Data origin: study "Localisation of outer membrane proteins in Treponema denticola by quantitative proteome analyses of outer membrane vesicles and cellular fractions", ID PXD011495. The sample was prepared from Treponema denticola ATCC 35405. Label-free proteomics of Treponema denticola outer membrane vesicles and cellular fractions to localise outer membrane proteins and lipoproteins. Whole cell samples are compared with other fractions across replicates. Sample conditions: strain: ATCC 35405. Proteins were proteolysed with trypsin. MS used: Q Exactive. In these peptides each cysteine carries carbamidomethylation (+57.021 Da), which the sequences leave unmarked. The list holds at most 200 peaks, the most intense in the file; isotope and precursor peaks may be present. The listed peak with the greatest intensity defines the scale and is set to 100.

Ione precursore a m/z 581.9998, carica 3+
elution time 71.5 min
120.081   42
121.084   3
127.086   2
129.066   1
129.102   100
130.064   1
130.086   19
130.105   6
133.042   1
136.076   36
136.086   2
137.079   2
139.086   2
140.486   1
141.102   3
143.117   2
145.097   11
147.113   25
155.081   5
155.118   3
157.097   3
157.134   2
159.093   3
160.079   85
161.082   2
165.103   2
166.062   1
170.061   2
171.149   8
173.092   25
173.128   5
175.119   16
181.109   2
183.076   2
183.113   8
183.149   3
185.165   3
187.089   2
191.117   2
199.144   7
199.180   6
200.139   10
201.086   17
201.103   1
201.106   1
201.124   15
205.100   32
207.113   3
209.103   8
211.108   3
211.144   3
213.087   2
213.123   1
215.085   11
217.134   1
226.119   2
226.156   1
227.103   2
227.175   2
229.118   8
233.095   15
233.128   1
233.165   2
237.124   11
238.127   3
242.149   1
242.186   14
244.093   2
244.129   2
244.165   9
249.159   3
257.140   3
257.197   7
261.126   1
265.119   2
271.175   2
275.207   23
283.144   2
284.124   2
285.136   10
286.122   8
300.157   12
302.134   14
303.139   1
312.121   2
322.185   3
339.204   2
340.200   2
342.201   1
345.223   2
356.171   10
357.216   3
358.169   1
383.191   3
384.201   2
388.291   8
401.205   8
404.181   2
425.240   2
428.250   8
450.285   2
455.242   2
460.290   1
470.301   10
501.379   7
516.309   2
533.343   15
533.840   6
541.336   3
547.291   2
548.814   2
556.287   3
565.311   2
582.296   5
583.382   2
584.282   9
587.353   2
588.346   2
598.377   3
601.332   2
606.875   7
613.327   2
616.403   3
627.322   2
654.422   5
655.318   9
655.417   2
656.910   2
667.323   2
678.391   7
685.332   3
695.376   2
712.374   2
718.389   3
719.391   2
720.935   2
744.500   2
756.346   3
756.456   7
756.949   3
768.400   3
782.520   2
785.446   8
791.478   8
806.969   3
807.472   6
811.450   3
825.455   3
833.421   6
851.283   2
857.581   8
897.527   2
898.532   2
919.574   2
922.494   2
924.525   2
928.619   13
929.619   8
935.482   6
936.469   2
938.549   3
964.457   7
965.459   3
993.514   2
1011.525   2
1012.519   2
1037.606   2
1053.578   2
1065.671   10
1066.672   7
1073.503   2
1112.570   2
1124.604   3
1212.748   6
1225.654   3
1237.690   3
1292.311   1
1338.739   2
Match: MTAEVFHALKDILKK (confidence 99%)
Modified residues: none
Calculated mass: 1742.9753 Da
Precursor error: +1.3 ppm
Matched intensity: 44%
Backbone bonds with an ion: 13 of 14
Protein: Enolase (eno, Q73P50)
Protein's organism: Treponema denticola
Precursor neutral mass: 1742.978 Da
Fragment assignments: y1-18 = 129.102, immonium F = 120.081, a2 = 205.100, y1 = 147.113, y2 = 275.207, y1-17 = 130.086, b2 = 233.095, y9^2 = 533.343, int. TAE = 302.134, y8 = 928.619, int. AEV = 300.157, b2-18 = 215.085, int. FHA = 356.171, y9 = 1065.671, int. LKDI = 470.301, y7 = 857.581, y3 = 388.291, b3-18 = 286.122, y8+i = 929.619, int. ALKD = 428.250, int. TAEV = 401.205, y4 = 501.379, y2-18 = 257.197, y13^2 = 756.456, y9+i = 1066.672, y10^2 = 606.875, y10 = 1212.748, y1-18+i = 130.105, y14^2+i = 807.472, y9^2+i = 533.840, b10-17^2 = 556.287, y14^2 = 806.969, y5 = 616.403, immonium F+i = 121.084, int. HAL = 322.185, int. HALK = 450.285, int. VFH = 384.201, y6 = 744.500, int. TAE-18 = 284.124, int. VFHA = 455.242, y12^2 = 720.935, int. TAE+i = 303.139, int. DIL = 342.201